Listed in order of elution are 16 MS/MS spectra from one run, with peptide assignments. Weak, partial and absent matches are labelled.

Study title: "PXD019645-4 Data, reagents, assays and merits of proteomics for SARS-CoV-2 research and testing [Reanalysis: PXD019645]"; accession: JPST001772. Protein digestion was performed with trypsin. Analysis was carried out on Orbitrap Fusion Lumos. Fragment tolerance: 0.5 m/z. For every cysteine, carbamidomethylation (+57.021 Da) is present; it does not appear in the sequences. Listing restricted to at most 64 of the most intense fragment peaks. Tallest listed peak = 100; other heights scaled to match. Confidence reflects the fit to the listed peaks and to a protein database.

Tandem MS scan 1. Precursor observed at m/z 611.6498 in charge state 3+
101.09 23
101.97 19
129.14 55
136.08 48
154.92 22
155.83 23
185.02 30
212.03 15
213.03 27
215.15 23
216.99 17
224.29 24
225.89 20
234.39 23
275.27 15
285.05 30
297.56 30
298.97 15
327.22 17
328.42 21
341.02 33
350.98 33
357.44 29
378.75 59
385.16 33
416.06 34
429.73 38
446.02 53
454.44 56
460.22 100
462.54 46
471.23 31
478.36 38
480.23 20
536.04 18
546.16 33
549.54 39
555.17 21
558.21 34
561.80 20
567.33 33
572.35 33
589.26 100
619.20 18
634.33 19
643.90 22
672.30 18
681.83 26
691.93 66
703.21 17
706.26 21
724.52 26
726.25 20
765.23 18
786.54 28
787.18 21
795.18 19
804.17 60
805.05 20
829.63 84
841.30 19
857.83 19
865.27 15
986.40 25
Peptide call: KTLQTEQEANTEGQKK
Probability correct: 0.99
Other possibilities: none found
Fragment annotation: y2+ 275.27, y4+ 460.22, y5+ 589.26, y12++ 681.83, b4+ 471.23, b8++ 480.23, y3-H2O+ 385.16, y6-H2O+ 672.30, y9-H2O+ 986.40, b2-H2O+ 212.03, b2-NH3+ 213.03, a1+ 101.09, b10++ or b5+ 572.35

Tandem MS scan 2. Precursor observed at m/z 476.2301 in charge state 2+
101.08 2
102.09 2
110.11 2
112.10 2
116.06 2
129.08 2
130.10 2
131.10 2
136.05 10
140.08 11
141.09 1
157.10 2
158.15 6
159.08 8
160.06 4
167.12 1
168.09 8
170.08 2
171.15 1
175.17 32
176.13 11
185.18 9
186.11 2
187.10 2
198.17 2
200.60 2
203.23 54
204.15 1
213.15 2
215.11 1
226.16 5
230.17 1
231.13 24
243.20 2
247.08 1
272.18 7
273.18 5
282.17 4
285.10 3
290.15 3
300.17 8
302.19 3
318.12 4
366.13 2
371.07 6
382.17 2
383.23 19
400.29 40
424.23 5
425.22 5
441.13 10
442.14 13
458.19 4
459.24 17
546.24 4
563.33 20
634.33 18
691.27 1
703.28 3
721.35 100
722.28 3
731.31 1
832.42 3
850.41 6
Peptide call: TESAYPQR
Probability correct: 0.99
Other possibilities: none found
Fragment annotation: y1+ 175.17, y3+ 400.29, y4+ 563.33, y4++ 282.17, y5+ 634.33, y6+ 721.35, y7+ 850.41, b2+ 231.13, b3+ 318.12, y1-NH3+ 158.15, y2-H2O+ 285.10, y3-H2O+ 382.17, y3-NH3+ 383.23, y4-NH3+ 546.24, y6-H2O+ 703.28, y7-H2O+ 832.42, b3-H2O+ 300.17, a2+ 203.23, a3+ 290.15, immonium Y 136.05, y6+ iso1 722.28

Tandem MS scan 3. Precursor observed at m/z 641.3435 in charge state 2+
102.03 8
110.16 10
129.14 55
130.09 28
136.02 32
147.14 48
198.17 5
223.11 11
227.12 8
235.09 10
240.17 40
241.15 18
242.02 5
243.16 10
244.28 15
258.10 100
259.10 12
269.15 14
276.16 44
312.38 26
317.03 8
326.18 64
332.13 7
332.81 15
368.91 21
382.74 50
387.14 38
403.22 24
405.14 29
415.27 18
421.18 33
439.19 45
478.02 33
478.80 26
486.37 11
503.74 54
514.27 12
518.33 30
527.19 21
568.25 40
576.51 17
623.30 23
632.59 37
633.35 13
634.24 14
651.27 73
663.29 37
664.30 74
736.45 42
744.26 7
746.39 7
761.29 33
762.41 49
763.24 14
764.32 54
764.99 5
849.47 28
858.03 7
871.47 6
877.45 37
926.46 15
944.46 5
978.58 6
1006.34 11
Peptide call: EREVHILEEK
Probability correct: 0.95
Other possibilities: none found
Fragment annotation: y1+ 147.14, y2+ 276.16, y3+ 405.14, y4+ 518.33, b3+ 415.27, b4+ 514.27, b5+ 651.27, b5++ 326.18, b6+ 764.32, b6++ 382.74, b7+ 877.45, b7++ 439.19, b8++ 503.74, y1-H2O+ 129.14, b2-NH3+ 269.15, b5-NH3+ 634.24, b6-H2O+ 746.39, a1+ 102.03, a2+ 258.10, a3+ 387.14, a5+ 623.30, y7-H2O+ or a7+ 849.47, p-H2O++ 632.59, immonium H 110.16

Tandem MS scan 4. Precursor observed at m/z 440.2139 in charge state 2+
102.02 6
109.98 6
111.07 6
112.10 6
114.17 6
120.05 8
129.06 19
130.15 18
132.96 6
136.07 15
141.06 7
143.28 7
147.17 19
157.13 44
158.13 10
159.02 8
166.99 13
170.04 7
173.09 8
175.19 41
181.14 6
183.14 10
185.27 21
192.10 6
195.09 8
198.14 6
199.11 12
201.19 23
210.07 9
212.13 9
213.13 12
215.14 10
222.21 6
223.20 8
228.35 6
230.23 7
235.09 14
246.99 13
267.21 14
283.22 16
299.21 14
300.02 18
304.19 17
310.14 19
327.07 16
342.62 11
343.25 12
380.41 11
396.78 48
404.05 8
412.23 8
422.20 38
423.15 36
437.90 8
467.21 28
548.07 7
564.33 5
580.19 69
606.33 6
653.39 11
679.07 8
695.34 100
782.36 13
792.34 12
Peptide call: SPDLYER
Probability correct: 0.99
Other possibilities: none found
Fragment annotation: y1+ 175.19, y2+ 304.19, y3+ 467.21, y4+ 580.19, y5+ 695.34, y6+ 792.34, y6++ 396.78, b2+ 185.27, b3+ 300.02, b2-H2O+ 166.99, a2+ 157.13, immonium Y 136.07

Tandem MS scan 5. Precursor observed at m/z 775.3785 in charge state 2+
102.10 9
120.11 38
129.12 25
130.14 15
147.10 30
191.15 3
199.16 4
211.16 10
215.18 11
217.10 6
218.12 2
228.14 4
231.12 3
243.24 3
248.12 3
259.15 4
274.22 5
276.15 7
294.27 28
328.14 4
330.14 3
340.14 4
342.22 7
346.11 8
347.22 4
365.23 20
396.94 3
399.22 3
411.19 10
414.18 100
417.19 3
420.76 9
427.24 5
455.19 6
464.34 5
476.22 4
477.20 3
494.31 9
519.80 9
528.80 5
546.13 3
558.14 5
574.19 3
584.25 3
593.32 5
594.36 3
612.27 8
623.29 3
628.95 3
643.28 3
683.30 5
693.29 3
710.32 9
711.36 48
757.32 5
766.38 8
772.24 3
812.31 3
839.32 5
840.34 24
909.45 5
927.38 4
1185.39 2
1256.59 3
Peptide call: ARADPTVESEEAFK
Probability correct: 0.99
Other possibilities: none found
Fragment annotation: y1+ 147.10, y2+ 294.27, y3+ 365.23, y5+ 623.29, y6+ 710.32, y7+ 839.32, b2+ 228.14, b4+ 414.18, b6+ 612.27, b7+ 711.36, b8+ 840.34, b9+ 927.38, b11+ 1185.39, b12+ 1256.59, y1-H2O+ 129.12, y2-H2O+ 276.15, y4-H2O+ 476.22, y7-H2O++ 411.19, b2-NH3+ 211.16, b9-H2O+ 909.45, y4+ or b5-NH3+ 494.31, p-H2O++ 766.38, immonium F 120.11

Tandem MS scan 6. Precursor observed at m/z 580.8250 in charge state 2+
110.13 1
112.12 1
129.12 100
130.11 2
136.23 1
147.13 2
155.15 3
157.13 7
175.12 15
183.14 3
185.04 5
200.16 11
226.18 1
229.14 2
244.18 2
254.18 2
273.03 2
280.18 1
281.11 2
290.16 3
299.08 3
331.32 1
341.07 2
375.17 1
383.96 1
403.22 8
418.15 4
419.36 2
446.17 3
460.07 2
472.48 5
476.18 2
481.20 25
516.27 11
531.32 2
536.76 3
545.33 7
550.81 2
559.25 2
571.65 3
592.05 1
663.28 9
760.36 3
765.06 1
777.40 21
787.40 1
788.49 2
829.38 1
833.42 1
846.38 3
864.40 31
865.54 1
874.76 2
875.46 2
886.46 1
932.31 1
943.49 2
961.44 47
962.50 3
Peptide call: AKPSNFLLDR
Probability correct: 0.99
Other possibilities: none found
Fragment annotation: y1+ 175.12, y2+ 290.16, y3+ 403.22, y4+ 516.27, y5+ 663.28, y6+ 777.40, y7+ 864.40, y8+ 961.44, y9++ 545.33, b2+ 200.16, y1-H2O+ 157.13, y6-NH3+ 760.36, y7-H2O+ 846.38, y8-H2O+ 943.49, b2-NH3+ 183.14, b5-NH3+ or y8++ 481.20, y7+ iso1 865.54, y8+ iso1 962.50

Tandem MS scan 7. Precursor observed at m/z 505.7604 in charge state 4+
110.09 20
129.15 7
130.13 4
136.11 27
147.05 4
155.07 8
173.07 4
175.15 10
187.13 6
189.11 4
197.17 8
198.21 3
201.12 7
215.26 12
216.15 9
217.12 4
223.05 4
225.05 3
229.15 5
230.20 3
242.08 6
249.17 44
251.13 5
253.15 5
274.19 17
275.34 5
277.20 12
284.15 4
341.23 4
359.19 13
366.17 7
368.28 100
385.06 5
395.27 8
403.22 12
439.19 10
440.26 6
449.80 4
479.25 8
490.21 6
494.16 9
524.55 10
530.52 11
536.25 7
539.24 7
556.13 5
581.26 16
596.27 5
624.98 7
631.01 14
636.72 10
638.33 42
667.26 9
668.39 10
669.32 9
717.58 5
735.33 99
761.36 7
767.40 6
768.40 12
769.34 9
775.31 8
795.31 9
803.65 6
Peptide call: ISTIHDILHSQGNNSEVR
Probability correct: 0.99
Other possibilities: none found
Fragment annotation: y1+ 175.15, y2+ 274.19, y3+ 403.22, y4+ 490.21, y7+ 775.31, y13++ 735.33, y14++ 803.65, b2+ 201.12, b6+ 667.26, y12-H2O++ 668.39, b3-H2O+ 284.15, a2+ 173.07, immonium H 110.09

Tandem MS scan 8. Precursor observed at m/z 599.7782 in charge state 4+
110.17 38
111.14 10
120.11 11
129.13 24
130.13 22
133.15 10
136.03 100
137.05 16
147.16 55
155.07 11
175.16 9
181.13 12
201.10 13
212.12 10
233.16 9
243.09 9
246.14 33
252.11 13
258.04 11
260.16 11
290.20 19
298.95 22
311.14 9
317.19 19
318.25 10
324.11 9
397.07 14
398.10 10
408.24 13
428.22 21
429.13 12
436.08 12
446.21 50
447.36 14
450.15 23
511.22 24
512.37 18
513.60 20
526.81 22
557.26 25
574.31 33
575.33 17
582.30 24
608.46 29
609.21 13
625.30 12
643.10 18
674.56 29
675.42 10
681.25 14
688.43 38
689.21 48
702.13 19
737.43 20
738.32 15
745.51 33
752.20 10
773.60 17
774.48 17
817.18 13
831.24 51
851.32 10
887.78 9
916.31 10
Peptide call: VCHNLGYAHYCLGNYQEAVK
Probability correct: 0.99
Other possibilities: none found
Fragment annotation: y1+ 147.16, y2+ 246.14, y3+ 317.19, y4+ 446.21, y5+ 574.31, y6+ 737.43, y7+ 851.32, b2+ 260.16, b3+ 397.07, b4+ 511.22, b6+ 681.25, b9++ 526.81, b11++ 688.43, b13++ 773.60, y1-H2O+ 129.13, y4-H2O+ 428.22, y5-NH3+ 557.26, b10++ or b15+++ 608.46, immonium H 110.17, immonium Y 136.03, y4+ iso1 447.36

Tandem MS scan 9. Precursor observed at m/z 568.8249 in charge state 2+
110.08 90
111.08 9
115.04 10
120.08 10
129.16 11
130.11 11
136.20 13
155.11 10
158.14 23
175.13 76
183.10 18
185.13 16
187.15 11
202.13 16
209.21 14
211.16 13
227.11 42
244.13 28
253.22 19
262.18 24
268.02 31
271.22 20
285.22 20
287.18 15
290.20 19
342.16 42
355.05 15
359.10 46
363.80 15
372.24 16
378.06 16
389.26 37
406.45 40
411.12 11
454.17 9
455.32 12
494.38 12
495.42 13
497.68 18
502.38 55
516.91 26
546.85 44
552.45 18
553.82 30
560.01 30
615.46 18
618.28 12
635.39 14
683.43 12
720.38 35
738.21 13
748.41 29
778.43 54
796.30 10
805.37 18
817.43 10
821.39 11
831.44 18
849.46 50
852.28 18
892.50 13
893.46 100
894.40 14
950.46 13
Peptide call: SRDYLLTLR
Probability correct: 0.99
Other possibilities: none found
Fragment annotation: y1+ 175.13, y3+ 389.26, y4+ 502.38, y5+ 615.46, y6+ 778.43, y7+ 893.46, b2+ 244.13, b3+ 359.10, b5+ 635.39, b6+ 748.41, b7+ 849.46, y1-NH3+ 158.14, y2-NH3+ 271.22, y3-NH3+ 372.24, b2-NH3+ 227.11, b3-NH3+ 342.16, b5-NH3+ 618.28, b7-H2O+ 831.44, p-H2O++ 560.01, immonium Y 136.20, y7+ iso1 894.40

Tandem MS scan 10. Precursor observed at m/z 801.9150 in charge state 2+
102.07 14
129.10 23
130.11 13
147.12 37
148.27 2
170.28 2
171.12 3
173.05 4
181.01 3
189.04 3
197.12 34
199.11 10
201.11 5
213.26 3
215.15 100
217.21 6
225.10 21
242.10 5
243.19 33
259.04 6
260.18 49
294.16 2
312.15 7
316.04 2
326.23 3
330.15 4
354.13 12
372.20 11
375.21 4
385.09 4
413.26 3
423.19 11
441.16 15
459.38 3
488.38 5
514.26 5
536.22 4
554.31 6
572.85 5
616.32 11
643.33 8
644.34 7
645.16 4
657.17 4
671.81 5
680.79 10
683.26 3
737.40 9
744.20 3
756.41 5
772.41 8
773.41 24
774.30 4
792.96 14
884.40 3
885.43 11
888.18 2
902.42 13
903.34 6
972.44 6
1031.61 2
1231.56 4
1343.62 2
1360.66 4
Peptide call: EIESLEEERLDLK
Probability correct: 0.99
Other possibilities: none found
Fragment annotation: y1+ 147.12, y2+ 260.18, y3+ 375.21, y4+ 488.38, y5+ 644.34, y6+ 773.41, y7+ 902.42, y8+ 1031.61, y9++ 572.85, y10+ 1231.56, y10++ 616.32, y11+ 1360.66, y11++ 680.79, y12++ 737.40, b2+ 243.19, b3+ 372.20, y1-H2O+ 129.10, y2-H2O+ 242.10, y6-NH3+ 756.41, y7-H2O+ 884.40, y7-NH3+ 885.43, b2-H2O+ 225.10, b3-H2O+ 354.13, b4-H2O+ 441.16, b5-H2O+ 554.31, b6-H2O+ 683.26, a1+ 102.07, a2+ 215.15, p-H2O++ 792.96, y6+ iso1 774.30, y7+ iso1 903.34

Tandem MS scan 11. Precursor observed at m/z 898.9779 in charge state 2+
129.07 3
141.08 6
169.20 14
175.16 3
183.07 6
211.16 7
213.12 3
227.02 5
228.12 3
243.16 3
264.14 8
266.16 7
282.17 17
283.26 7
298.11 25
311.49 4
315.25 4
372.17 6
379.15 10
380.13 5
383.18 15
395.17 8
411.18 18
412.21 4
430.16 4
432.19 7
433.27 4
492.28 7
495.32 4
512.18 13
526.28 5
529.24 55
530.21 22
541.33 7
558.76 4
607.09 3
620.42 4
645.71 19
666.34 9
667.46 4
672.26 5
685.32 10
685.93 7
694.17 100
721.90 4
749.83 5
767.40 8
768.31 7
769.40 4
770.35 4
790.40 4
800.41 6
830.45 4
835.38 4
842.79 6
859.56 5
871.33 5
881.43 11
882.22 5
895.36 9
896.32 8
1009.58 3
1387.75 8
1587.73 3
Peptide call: LPAEPPALLQTHPPCR
Probability correct: 0.99
Other possibilities: none found
Fragment annotation: y1+ 175.16, y3+ 432.19, y4+ 529.24, y5+ 666.34, y6+ 767.40, y7+ 895.36, y11++ 645.71, y12++ 694.17, b2+ 211.16, b3+ 282.17, b4+ 411.18, y4-NH3+ 512.18, b3-H2O+ 264.14, a2+ 183.07, a4+ 383.18, y12-H2O++ or y12-NH3++ 685.32, b4+ iso1 412.21, y4+ iso1 530.21, y5+ iso1 667.46

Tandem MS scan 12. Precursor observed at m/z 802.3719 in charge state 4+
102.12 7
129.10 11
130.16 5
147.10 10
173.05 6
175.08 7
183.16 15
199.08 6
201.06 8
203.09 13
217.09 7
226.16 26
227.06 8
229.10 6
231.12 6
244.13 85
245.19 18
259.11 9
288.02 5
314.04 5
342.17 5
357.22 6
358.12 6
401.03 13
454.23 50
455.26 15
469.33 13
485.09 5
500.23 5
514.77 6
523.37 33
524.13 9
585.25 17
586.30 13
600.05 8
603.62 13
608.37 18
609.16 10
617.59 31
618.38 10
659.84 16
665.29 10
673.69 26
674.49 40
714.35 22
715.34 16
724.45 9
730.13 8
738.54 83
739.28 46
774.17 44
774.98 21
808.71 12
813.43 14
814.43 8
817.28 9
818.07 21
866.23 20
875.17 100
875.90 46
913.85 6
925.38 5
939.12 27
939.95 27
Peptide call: RTREEEEDSTIEASDQVSDDTVEMPLPK
Probability correct: 0.99
Other possibilities: none found
Fragment annotation: y1+ 147.10, y2+ 244.13, y3+ 357.22, y4+ 454.23, y5+ 585.25, y6+ 714.35, y7+ 813.43, b8++ 523.37, b10++ 617.59, b11++ 673.69, b12++ 738.54, b13++ 774.17, b14++ 817.28, b15++ 875.17, b16++ 939.12, y2-H2O+ 226.16, a1+ or y1-H2O+ 129.10, y4+ iso1 455.26, y7+ iso1 814.43

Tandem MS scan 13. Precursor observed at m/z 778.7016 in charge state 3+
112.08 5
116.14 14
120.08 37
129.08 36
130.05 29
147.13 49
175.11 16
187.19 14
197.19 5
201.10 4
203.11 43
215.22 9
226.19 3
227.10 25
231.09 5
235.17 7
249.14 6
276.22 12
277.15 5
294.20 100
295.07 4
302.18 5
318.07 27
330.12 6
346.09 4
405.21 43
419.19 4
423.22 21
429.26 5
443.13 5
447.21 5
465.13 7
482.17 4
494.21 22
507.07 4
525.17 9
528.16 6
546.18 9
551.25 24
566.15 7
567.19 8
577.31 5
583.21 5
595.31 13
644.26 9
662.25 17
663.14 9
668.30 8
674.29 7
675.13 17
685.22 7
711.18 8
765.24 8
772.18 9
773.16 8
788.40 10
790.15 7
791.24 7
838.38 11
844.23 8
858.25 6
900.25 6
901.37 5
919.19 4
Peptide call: TTPEASGAPSSDAISRLEEEMR
Probability correct: 0.80
Other possibilities: none found
Fragment annotation: y1+ 175.11, y8++ 525.17, b2+ 203.11, b4+ 429.26, b4++ 215.22, b6++ 294.20, b7+ 644.26, b11++ 494.21, b12++ 551.25, b16++ 765.24, y4-H2O+ 546.18, y6-H2O+ 788.40, y11++ or y5-H2O+ 675.13

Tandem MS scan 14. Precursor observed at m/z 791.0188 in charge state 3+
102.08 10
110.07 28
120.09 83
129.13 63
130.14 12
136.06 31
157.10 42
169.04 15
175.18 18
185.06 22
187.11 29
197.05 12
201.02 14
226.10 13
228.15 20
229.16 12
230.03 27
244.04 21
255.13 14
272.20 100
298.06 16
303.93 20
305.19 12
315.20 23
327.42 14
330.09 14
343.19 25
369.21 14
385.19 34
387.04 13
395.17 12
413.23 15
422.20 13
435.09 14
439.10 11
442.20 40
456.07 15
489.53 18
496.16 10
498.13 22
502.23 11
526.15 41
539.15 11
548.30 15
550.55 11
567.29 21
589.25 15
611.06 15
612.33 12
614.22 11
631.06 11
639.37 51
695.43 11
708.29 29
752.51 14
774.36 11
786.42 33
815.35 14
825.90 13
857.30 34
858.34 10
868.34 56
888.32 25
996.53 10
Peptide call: HDCILFANEFQQCCYLPR
Probability correct: 0.99
Other possibilities: none found
Fragment annotation: y1+ 175.18, y2+ 272.20, y3+ 385.19, y4+ 548.30, y5+ 708.29, y6+ 868.34, y7+ 996.53, b3+ 413.23, b4+ 526.15, b5+ 639.37, b6+ 786.42, b7+ 857.30, b12++ 752.51, y1-H2O+ 157.10, y2-NH3+ 255.13, a4+ 498.13, immonium H 110.07, immonium F 120.09, immonium Y 136.06, b7+ iso1 858.34

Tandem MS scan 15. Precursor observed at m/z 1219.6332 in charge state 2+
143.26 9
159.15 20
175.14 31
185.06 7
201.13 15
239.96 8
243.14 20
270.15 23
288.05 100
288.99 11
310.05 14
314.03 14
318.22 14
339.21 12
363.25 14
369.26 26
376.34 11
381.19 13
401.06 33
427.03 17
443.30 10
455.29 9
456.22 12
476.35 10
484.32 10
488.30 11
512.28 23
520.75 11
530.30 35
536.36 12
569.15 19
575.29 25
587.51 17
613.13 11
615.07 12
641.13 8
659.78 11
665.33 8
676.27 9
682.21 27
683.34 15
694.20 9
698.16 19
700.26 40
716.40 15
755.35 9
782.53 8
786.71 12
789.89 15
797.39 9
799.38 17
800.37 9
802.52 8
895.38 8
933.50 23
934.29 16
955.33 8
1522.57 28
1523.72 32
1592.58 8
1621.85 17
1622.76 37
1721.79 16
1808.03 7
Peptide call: SAEIETSVVGSSSISAGSLTSLSLR
Probability correct: 0.98
Other possibilities: none found
Fragment annotation: y1+ 175.14, y4+ 488.30, y5+ 575.29, y6+ 676.27, y9+ 933.50, y16+ 1522.57, y17+ 1621.85, y19+ 1808.03, b2+ 159.15, b4+ 401.06, b5+ 530.30, y17-H2O++ 802.52, y19-H2O++ 895.38, b5-H2O+ 512.28, b6-H2O+ 613.13, b7-H2O+ 700.26, b8-H2O+ 799.38, b3-H2O+ or y2-H2O+ 270.15, b3+ or y2+ 288.05, b10-H2O+ or y20++ 955.33, b8-H2O+ iso1 800.37, y16+ iso1 1523.72

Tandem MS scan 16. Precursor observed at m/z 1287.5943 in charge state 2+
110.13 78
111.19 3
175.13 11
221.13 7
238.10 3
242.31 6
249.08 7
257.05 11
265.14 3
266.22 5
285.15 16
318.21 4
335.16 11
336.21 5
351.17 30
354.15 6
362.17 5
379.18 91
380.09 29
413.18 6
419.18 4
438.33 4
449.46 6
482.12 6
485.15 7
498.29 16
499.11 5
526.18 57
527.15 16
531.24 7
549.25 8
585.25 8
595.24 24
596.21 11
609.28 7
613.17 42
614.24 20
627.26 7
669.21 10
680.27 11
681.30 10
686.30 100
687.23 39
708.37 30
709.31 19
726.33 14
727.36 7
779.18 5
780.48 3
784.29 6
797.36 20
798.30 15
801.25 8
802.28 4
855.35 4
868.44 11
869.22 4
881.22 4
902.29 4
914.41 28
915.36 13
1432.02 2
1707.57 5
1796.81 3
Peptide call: [Acetyl]-AQHFSLAACDVVGFDLDHTLCR
Probability correct: 0.99
Other possibilities: none found
Fragment annotation: y1+ 175.13, y2+ 335.16, y4+ 549.25, y5+ 686.30, y6+ 801.25, y7+ 914.41, b3+ 379.18, b4+ 526.18, b5+ 613.17, b6+ 726.33, b7+ 797.36, b8+ 868.44, y2-NH3+ 318.21, y4-H2O+ 531.24, y5-NH3+ 669.21, y6-NH3+ 784.29, b3-NH3+ 362.17, b5-H2O+ 595.24, b6-H2O+ 708.37, b7-NH3+ 780.48, a3+ 351.17, a4+ 498.29, a5+ 585.25, immonium H 110.13, b3+ iso1 380.09, b4+ iso1 527.15, b5+ iso1 614.24, y5+ iso1 687.23, b6+ iso1 727.36, y6+ iso1 802.28, y7+ iso1 915.36